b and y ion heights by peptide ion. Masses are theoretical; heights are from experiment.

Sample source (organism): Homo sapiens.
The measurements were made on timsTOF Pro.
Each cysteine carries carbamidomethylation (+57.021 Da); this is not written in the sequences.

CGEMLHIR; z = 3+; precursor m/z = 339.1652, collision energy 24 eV
288.203	61	y2
347.102	60	b3
425.262	100	y3
538.346	72	y4
669.386	71	y5

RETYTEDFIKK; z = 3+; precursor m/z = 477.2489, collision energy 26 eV
268.184	8	y4^2+
275.208	24	y2
286.151	12	b2
325.697	24	y5^2+
326.158	16	b5^2+
387.199	100	b3
388.292	15	y3
390.219	19	y6^2+
448.193	9	b7^2+
521.727	8	b8^2+
522.274	24	y8^2+
535.360	41	y4
550.262	53	b4
650.387	34	y5
651.310	17	b5
779.430	37	y6
780.352	25	b6
880.477	12	y7
895.379	8	b7
1042.448	8	b8
1043.541	27	y8

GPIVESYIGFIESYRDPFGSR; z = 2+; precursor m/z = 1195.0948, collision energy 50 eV
367.234	50	b4
466.241	48	y4
496.277	62	b5
563.294	100	y5
678.321	27	y6
859.456	49	b8
997.485	12	y8
1084.517	32	y9